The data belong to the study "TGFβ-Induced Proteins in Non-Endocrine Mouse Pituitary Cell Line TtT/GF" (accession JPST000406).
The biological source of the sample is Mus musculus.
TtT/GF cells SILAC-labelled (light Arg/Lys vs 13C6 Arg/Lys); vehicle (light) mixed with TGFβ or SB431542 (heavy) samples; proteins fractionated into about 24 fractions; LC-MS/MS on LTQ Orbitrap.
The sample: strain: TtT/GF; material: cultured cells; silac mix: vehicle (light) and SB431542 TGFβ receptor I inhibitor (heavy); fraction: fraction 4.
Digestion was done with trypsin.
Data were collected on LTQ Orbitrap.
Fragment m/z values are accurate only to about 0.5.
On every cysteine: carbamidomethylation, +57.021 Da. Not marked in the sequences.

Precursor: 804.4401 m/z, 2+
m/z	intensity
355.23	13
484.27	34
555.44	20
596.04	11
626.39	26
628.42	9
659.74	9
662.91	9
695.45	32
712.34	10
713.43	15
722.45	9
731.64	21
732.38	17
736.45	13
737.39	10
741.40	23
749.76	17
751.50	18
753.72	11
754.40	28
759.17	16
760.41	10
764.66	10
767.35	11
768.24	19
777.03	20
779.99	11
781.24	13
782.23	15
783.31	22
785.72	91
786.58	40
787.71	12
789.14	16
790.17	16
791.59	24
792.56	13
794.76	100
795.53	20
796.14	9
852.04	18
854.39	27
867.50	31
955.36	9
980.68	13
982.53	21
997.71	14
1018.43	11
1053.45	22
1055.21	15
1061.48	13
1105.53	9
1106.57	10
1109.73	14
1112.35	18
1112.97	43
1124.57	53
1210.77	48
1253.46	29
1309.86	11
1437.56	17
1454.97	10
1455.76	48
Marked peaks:
355.23 y3 +AMK[Label:13C(6)]
484.27 y4 +E
626.39 y6 +AA
754.40 y7 +Q
867.50 y8 +I
980.68 y9 +L
1109.73 y10 +E
1210.77 y11 +T
1309.86 y12 +V
628.42 b7
741.40 b8 +L
854.39 b9 +I
982.53 b10 +Q
1053.45 b11 +A
1124.57 b12 +A
1455.76 b15 +EAM
736.45 y7-H2O
1106.57 b12-H2O
555.44 y5 or y10++
1437.56 y14 or b15-H2O
Sequence: VAGAVTELIQAAEAMK[Label:13C(6)] [secure, 99%]
Modified residues: a heavy SILAC label on K16
Elemental formula: C63[13C]6H120N18O23S
Calculated mass: 1606.8696 Da
Error: -2.4 ppm
Protein: Talin-2 (Tln2, Q71LX4)
Protein positions: 2188-2203
Organism: Mus musculus
Residues the ladder does not order: V1-A4, A14-M15